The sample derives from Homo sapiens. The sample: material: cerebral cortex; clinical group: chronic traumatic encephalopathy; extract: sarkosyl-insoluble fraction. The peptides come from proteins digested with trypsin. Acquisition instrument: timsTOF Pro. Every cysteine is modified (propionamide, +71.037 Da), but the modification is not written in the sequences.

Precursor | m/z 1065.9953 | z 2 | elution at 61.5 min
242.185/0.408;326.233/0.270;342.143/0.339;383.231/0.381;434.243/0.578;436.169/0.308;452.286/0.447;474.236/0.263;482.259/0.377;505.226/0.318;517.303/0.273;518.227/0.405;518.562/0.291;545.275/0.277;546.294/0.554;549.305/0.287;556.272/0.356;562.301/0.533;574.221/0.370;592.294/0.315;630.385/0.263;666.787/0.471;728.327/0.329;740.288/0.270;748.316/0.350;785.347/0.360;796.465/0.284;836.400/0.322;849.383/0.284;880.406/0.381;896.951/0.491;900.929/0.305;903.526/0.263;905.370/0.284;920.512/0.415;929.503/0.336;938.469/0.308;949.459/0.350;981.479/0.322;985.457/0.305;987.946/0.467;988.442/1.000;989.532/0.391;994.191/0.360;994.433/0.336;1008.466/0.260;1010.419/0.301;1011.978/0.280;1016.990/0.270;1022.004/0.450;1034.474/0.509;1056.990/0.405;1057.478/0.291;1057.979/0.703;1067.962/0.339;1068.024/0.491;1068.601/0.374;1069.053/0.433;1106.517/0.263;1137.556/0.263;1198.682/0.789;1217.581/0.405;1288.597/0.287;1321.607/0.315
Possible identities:
#1 GVPVVEGYHGEDQSDQCLK 0.65
#2 something unlisted 0.35
Precursor neutral mass: 2129.976 Da
Marked peaks: 242.185 (y2-H2O); 434.243 (y3); 452.286 (b5); 545.275 (y4-NH3); 562.301 (y4); 785.347 (b15++); 938.469 (b9); 987.946 (y17++); 988.442 (y17++ M+1); 1056.990 (parent-H2O++); 1057.478 (parent-NH3++); 1057.979 (parent-NH3++ M+1); 1106.517 (b11-H2O)